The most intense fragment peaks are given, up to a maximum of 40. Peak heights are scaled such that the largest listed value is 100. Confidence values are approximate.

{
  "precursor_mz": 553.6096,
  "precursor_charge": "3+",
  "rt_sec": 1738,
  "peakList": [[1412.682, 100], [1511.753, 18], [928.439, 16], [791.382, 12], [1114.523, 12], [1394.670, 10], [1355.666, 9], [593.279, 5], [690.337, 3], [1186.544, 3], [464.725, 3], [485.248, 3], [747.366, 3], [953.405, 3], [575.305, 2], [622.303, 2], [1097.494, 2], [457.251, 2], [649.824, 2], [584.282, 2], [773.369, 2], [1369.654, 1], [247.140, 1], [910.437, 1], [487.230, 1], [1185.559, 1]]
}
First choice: FVGGLAWHTDDATLR (prob. 99%)
Formula: C75H111N21O22; Monoisotopic mass: 1657.8213 Da; Error: -8.6 ppm; Bonds covered: 10 of 14; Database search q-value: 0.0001; Protein: RRM domain-containing protein (PDIGIT_LOCUS2081, A0A9W4U7F3); Taxon: Periconia digitata; Neutral mass: 1657.807 Da; Termini: one end was not made by the enzyme; Residues whose order the peaks leave open: D11-R15
Peaks accounted for: [(575.305, "y5"), (690.337, "y6"), (791.382, "y7"), (928.439, "y8"), (464.725, "y8(2+)"), (1114.523, "y9"), (1185.559, "y10"), (593.279, "y10(2+)"), (649.824, "y11(2+)"), (1355.666, "y12"), (1412.682, "y13"), (1511.753, "y14"), (247.140, "b2"), (485.248, "b9(2+)"), (773.369, "y7-H2O"), (910.437, "y8-H2O"), (1097.494, "y9-NH3"), (584.282, "y10-H2O(2+)"), (1394.670, "y13-H2O"), (747.366, "y14-H2O(2+)")]

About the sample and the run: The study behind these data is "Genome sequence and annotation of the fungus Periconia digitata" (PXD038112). The sample is from Periconia digitata. Conditions of this sample: strain: Y3 (CNCM I-4278); material: mycelium. Protein cleavage by trypsin. Recorded on timsTOF Pro.